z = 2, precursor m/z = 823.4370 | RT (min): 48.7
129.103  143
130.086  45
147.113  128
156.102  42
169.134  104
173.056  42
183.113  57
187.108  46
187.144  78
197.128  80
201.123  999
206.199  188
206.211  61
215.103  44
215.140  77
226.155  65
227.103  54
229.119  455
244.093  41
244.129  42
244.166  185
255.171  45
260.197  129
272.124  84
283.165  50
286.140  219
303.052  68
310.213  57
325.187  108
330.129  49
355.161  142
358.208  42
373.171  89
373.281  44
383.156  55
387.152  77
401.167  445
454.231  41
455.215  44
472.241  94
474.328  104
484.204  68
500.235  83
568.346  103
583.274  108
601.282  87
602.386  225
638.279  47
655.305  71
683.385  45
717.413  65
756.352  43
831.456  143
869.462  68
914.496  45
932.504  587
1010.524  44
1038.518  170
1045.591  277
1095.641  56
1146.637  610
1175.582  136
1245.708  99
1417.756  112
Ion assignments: y1 = 147.113, y2 = 260.197, y3 = 373.281, y4 = 474.328, y6 = 602.386, y7 = 717.413, y8 = 831.456, y9 = 932.504, y10 = 1045.591, y11 = 1146.637, y12 = 1245.708, y14 = 1417.756, b2 = 229.119, b3 = 286.140, b4 = 401.167, b5 = 500.235, b6 = 601.282, y1-H2O = 129.103, y1-NH3 = 130.086, y9-H2O = 914.496, b4-H2O = 383.156, b6-H2O = 583.274, a2 = 201.123, a4 = 373.171, a5 = 472.241, int(GD) = 173.056, int(DV-CO) = 187.108, int(TI-CO) = 187.144, int(TI-H2O) = 197.128, int(DV) = 215.103, int(TI) = 215.140, int(DGA) = 244.093, int(GDV) = 272.124
What it could be:
- DIGDVTITNDGATILK | 0.99
Modified residues: none
Chemical formula: C70H120N18O27
Monoisotopic mass: 1644.8570 Da
Error: +1.5 ppm
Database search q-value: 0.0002
Neutral mass: 1644.859 Da
Specificity: one end was not made by the enzyme
Order not shown by the fragments: D1-I2, G11-A12

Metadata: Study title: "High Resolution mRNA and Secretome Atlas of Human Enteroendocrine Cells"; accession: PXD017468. Sample source (organism): Homo sapiens. The sample: material: organoid conditioned medium; treatment: forskolin; dose: 10 µM; time: 24 h secretion after 5 days differentiation; extract: 10 kDa filtrate, endogenous peptides. Protease for the digest: trypsin. Mass spectrometer Q Exactive HF, fragmentation HCD.